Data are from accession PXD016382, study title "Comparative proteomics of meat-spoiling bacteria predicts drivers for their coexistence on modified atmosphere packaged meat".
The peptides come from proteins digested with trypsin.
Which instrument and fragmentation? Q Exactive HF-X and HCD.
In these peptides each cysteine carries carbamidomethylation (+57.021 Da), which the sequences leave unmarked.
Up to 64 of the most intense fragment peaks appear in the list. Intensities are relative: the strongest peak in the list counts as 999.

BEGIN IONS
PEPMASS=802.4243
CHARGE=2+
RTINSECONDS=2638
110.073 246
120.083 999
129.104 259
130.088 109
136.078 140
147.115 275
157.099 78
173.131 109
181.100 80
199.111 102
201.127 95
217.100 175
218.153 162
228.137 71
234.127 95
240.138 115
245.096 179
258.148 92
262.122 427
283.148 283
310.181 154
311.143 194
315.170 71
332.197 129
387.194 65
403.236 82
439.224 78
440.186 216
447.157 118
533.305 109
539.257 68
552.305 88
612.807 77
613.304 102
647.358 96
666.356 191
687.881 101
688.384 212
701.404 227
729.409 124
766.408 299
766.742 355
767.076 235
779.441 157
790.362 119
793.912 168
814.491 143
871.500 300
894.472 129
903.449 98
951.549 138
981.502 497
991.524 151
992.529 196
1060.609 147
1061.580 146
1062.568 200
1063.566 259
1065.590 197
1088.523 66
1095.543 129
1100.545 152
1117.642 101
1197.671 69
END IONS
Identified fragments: 147.115 [y1], 218.153 [y2], 332.197 [y3], 403.236 [y4], 701.404 [y7], 814.491 [y8], 951.549 [y9], 1065.590 [y10], 533.305 [y10^2], 647.358 [y12^2], 311.143 [b2], 440.186 [b3], 539.257 [b4], 790.362 [b6], 903.449 [b7], 1088.523 [b9], 129.104 [y1-H2O], 130.088 [y1-NH3], 201.127 [y2-NH3], 315.170 [y3-NH3], 283.148 [a2], 793.912 [parent-NH3^2], 110.073 [immonium H], 120.083 [immonium F], 136.078 [immonium Y]
Peptide candidates:
1. FYEVNHIANLANAK (99%)
Modifications: none | Molecular formula: C73H110N20O21 | Share of listed intensity explained: 42% | Bonds covered: 11 of 13 | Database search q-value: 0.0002 | Protein match: Glycoside hydrolase family 1 protein (RAK27_02390, A0AAW9JXT4) | Location: 194-207 | Organism: Carnobacterium maltaromaticum | Neutral mass: 1602.834 Da